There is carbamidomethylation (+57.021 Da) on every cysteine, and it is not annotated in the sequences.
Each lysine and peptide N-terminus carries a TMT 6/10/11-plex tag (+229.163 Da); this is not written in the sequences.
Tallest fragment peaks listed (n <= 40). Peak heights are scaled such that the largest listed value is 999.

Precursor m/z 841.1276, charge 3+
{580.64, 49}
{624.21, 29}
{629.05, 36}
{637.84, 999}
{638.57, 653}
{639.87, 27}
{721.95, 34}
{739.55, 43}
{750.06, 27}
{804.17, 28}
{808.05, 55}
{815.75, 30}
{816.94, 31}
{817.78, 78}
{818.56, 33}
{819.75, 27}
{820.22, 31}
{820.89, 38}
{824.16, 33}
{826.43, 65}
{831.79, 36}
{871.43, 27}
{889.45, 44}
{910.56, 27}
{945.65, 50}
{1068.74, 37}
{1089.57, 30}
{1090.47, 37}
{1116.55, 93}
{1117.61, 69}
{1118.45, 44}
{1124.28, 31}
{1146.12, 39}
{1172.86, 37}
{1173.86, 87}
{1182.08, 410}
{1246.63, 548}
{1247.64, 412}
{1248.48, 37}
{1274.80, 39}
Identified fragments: 637.84 [b8^2], 721.95 [b10^2], 945.65 [b14^2], 1124.28 [b17^2], 1173.86 [b18^2], 1246.63 [y11], 1247.64 [y11 isotope], 1274.80 [b8]
Suggested sequence: GSVSLKEDPAGNYIHYGVR at M+1
Reliability: 50%
Also possible: GSVSLKEDPAGN(+0.98)YIHYGVR, probability 35%
A deamidated peptide is hard to tell from a heavier isotope of the unmodified one.
Taxon: Escherichia coli | Measured neutral mass: 2520.361 Da (M+1 peak)

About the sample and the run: In terms of species, the sample is from Escherichia coli. Protease for the digest: trypsin. Fragmentation: CID; instrument: Orbitrap Fusion. Fragment masses are of low resolution, good to about 0.5 m/z.